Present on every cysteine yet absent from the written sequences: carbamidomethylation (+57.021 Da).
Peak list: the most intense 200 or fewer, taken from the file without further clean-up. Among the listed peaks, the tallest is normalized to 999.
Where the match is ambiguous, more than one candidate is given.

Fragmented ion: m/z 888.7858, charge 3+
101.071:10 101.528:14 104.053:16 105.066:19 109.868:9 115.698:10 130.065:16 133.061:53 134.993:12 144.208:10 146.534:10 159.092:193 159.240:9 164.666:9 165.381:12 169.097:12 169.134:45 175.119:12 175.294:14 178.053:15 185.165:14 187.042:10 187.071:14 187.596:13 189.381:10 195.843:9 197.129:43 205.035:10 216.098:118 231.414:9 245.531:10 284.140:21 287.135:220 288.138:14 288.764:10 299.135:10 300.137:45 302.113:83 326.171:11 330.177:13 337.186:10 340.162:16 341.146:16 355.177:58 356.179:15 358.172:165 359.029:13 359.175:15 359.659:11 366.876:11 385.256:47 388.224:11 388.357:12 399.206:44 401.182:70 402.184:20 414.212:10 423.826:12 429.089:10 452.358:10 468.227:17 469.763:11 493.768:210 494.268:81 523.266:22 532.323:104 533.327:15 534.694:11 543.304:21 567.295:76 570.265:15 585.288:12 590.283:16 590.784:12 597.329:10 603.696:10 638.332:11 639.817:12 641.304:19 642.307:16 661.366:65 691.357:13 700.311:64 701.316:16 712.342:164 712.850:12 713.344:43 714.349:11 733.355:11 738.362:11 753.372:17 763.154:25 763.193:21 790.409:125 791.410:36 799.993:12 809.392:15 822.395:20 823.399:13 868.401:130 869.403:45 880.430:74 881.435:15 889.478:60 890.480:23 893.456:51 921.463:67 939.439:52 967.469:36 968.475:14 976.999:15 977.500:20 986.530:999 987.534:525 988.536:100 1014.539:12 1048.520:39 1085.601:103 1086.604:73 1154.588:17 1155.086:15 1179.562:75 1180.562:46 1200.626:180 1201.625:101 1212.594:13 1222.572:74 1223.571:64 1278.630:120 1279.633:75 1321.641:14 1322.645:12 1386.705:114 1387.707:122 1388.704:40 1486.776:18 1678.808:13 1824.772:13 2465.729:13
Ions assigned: 101.071 imm(Q), 104.053 imm(M), 159.092 imm(W), 169.097 internal-AP, 169.134 internal-VP-CO, 175.119 y1, 197.129 internal-VP, 216.098 b2, 284.140 internal-PW, 287.135 b3, 288.138 b3 iso1, 300.137 internal-PAM, 302.113 internal-WD, 326.171 internal-PVE, 330.177 a4, 337.186 internal-APAP, 340.162 b4-H2O, 341.146 b4-NH3, 355.177 internal-APW, 356.179 internal-APW iso1, 358.172 b4, 359.175 b4 iso1, 385.256 y3, 399.206 internal-PAMV, 401.182 internal-VWD, 402.184 internal-VWD iso1, 468.227 internal-PAPAM, 493.768 y8 2+, 494.268 y8 2+ iso1, 523.266 internal-PWAPA, 532.323 y4, 533.327 y4 iso1, 543.304 y9 2+, 567.295 internal-PAPAMV, 585.288 internal-PAMVW, 641.304 b6, 642.307 b6 iso1, 661.366 y5, 700.311 internal-PAMVWD, 701.316 internal-PAMVWD iso1, 712.342 b7, 713.344 b7 iso1, 714.349 b7 iso2, 790.409 y6, 791.410 y6 iso1, 809.392 b8, 880.430 b9, 881.435 b9 iso1, 976.999 y17 2+, 977.500 y17 2+ iso1, 986.530 y8, 987.534 y8 iso1, 988.536 y8 iso2, 1048.520 b11, 1085.601 y9, 1086.604 y9 iso1, 1179.562 b12, 1180.562 b12 iso1, 1200.626 y10, 1201.625 y10 iso1, 1278.630 b13, 1279.633 b13 iso1, 1386.705 y11, 1387.707 y11 iso1, 1388.704 y11 iso2, 1678.808 b16
Peptide call: SQAAPWAPAPAMVWDVPVEEFPLR
Match probability: 99%
Precursor mass error: +5.6 ppm | Explained intensity: 79% | Taxon: Homo sapiens | Measured neutral mass: 2663.336 Da | Residues whose order the peaks leave open: S1-Q2, P5-W6, P10-A11, P17-V18, P22-L23

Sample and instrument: Organism: Homo sapiens. The sample: strain: U2OS; material: cells; extract: SUMO-modified peptides enriched; method: Q Exactive HF, fractionated; fraction: fraction 5. Protein cleavage by trypsin. Fragmented using HCD.